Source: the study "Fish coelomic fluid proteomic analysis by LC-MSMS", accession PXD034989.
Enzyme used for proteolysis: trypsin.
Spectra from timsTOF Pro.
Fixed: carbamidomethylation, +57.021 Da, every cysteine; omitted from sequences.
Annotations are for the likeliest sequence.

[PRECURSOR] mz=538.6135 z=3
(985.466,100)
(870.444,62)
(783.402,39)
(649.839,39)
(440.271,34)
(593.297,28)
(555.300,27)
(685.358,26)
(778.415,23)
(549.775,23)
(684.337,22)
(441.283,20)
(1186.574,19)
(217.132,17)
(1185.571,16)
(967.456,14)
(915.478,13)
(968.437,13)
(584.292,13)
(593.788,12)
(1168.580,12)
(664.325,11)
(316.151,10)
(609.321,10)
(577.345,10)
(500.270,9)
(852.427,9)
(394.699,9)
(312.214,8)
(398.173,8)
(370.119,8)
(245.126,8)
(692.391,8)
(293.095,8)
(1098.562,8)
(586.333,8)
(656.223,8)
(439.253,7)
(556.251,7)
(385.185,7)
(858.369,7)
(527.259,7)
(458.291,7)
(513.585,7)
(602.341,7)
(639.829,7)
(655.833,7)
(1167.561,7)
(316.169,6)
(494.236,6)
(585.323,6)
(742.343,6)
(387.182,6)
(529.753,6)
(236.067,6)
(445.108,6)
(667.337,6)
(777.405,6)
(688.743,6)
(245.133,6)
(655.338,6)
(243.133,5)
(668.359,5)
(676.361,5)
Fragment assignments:
m/z 440.271: y3+
m/z 555.300: y4+
m/z 684.337: y5+
m/z 783.402: y6+
m/z 870.444: y7+
m/z 985.466: y8+
m/z 1098.562: y9+
m/z 549.775: y9++
m/z 1185.571: y10+
m/z 593.297: y10++
m/z 649.839: y11++
m/z 685.358: y12++
m/z 245.133: b2+
m/z 316.169: b3+
m/z 852.427: y7-H2O+
m/z 967.456: y8-H2O+
m/z 968.437: y8-NH3+
m/z 1167.561: y10-H2O+
m/z 1168.580: y10-NH3+
m/z 584.292: y10-H2O++
m/z 676.361: y12-H2O++
m/z 316.151: internal SID
m/z 1186.574: y10+ isotope
Rank 1: MIALSIDSVEDHRK (confidence 0.99)
Modifications: none | Monoisotopic mass: 1612.8243 Da | Intensity explained: 61% | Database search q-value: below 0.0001 | Residues whose order the peaks leave open: M1-I2, H12-K14